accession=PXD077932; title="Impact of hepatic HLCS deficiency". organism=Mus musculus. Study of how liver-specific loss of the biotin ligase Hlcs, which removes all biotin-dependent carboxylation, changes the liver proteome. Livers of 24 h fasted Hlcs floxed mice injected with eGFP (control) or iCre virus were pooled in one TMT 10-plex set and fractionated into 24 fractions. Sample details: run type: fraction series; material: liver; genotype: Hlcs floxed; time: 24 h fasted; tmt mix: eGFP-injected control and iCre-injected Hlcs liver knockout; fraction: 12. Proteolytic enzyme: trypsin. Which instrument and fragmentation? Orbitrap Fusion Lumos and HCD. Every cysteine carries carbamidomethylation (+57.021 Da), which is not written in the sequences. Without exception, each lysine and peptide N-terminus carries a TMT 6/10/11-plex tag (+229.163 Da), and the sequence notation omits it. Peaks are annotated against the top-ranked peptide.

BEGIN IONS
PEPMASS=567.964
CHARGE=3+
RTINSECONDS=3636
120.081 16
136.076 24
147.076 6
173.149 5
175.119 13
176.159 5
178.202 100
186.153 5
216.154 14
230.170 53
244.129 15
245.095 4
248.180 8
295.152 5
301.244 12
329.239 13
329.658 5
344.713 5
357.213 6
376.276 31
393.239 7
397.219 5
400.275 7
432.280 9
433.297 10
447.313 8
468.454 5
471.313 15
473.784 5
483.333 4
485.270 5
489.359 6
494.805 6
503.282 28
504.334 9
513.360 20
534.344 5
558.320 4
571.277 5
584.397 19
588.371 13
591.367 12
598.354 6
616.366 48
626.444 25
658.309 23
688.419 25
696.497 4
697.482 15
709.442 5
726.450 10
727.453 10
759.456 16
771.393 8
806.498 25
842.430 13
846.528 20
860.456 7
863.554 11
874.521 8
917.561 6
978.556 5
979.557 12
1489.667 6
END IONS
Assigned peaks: 175.119: y(1), 571.277: y(4), 658.309: y(5), 329.658: y(5)(2+), 771.393: y(6), 842.430: y(7), 503.282: b(2), 616.366: b(3), 860.456: b(5), 295.152: y(2)-NH3, 485.270: b(2)-H2O, 598.354: b(3)-H2O, 588.371: a(3), 230.170: whole tag
Potential peptides:
1) WSLPM[Oxidation]ALSVCHR (prob. 0.99)
Monoisotopic mass: 1700.8694 Da
Bonds covered: 7 of 11
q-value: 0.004
Protein match: Succinate dehydrogenase cytochrome b560 subunit, mitochondrial (Sdhc, Q9CZB0)
Location: 61-72
Organism: Mus musculus
Order not shown by the fragments: W1-S2, P4-M5, V9-H11